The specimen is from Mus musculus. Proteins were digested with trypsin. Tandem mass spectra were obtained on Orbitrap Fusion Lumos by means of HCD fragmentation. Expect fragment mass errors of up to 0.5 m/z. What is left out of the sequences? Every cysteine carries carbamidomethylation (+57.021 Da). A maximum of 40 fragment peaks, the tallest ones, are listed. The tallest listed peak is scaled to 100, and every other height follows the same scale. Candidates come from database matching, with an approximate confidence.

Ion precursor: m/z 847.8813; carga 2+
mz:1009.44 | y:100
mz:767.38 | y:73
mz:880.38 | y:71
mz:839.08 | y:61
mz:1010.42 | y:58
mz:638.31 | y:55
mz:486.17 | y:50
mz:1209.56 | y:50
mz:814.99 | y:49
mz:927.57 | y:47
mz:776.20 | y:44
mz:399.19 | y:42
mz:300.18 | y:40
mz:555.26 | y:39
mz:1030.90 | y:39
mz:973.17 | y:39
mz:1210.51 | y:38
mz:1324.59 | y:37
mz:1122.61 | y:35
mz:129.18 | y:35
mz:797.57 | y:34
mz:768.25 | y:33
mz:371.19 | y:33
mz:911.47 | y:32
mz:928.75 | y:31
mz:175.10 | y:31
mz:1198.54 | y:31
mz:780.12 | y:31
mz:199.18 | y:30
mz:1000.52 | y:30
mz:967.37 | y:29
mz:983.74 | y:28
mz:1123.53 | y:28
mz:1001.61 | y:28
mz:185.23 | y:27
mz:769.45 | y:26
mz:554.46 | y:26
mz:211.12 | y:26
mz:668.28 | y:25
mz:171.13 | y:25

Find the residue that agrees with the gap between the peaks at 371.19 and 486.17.
The residue mass of aspartate (D) is 115.03, which matches the gap of 114.98.

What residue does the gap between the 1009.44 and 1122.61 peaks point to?
The gap is 113.17, which matches leucine or isoleucine (L/I), residue mass 113.08.

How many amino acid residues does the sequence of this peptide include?
The peptide has 16 residues.

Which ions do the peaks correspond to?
{"1009.44": "y9", "767.38": "y7", "880.38": "y8", "839.08": "p-H2O++", "1010.42": "y9 M+1", "638.31": "y6", "486.17": "b5", "1209.56": "y11", "300.18": "b3", "555.26": "b6-H2O", "1210.51": "y11 M+1", "1324.59": "y12", "1122.61": "y10", "768.25": "y7 M+1", "371.19": "b4", "175.10": "y1", "1123.53": "y10 M+1", "185.23": "b2", "668.28": "b7-H2O"}

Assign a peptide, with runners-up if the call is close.
SPDADSIEIEGTSSMR (prob. 99%)

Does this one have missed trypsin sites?
No.